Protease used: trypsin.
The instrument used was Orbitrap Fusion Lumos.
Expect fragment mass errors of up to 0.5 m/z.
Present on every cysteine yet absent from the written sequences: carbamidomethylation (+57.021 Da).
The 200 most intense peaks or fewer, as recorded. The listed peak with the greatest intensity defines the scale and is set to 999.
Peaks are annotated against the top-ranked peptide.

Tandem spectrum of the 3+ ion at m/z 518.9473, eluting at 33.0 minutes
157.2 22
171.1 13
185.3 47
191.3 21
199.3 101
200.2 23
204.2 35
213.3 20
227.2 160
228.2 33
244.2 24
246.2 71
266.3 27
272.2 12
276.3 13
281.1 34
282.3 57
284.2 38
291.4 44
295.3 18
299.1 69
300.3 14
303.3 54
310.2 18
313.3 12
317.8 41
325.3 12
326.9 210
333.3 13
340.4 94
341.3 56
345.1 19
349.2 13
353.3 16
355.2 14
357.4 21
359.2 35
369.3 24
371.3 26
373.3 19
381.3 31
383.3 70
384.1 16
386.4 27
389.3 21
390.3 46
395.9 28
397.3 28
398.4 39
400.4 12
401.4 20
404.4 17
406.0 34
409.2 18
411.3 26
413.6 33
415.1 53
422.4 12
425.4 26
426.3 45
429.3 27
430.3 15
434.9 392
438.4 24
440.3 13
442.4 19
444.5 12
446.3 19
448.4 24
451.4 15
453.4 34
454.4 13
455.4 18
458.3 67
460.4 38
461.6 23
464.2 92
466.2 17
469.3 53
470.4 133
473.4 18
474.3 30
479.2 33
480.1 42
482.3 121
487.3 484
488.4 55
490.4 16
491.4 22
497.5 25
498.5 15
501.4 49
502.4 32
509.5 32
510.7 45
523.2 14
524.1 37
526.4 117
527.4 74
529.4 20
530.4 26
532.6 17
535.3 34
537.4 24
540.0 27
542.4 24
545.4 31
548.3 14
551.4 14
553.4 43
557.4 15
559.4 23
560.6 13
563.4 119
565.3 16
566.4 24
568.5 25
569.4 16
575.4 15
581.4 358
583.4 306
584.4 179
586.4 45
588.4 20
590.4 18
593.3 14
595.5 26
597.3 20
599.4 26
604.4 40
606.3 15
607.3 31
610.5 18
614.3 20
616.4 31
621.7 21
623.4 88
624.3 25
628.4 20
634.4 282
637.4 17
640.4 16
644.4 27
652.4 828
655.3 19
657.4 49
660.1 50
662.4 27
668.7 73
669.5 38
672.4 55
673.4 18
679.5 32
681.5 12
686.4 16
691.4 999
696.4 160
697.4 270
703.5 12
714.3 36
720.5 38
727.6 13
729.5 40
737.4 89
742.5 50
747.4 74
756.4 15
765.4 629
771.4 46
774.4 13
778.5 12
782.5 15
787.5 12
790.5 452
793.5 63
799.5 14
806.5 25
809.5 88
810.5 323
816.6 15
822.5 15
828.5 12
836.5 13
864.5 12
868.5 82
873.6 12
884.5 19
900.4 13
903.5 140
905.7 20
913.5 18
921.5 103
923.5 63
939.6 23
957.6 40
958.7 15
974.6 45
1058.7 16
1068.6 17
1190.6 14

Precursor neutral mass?
Evaluating 3 × (m/z − 1.00728) gives 1553.820 Da.

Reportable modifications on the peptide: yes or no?
No, none to report.

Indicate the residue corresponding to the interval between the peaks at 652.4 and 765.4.
Peak-to-peak difference 113.0; matches leucine or isoleucine (L/I), residue mass 113.1.

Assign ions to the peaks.
204.2,y2 +GK
303.3,y3 +V
390.3,y4 +S
487.3,y5 +P
634.4,y6 +F
691.4,y7 +G
790.5,y8 +V
903.5,y9 +L
974.6,y10 +A
623.4,y13^2 +ATV
381.3,b4
482.3,b5 +T
581.4,b6 +V
652.4,b7 +A
326.9,b7^2
765.4,b8 +L
921.5,b10 +VG
583.4,b12^2 +FP
469.3,y5-H2O
470.4,y5-NH3
616.4,y6-H2O
464.2,b5-H2O
563.4,b6-H2O
737.4,a8
488.4,y5+i

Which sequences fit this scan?
1. HGDATVALVGFPSVGK - very high, 99%

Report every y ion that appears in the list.
y2, y3, y4, y5, y6, y7, y8, y9, y10 and y13.

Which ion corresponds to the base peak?
The ion y7 gives the peak at m/z 691.4; it corresponds to the last 7 residues (GFPSVGK), charge 1+.

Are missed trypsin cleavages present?
No site was missed.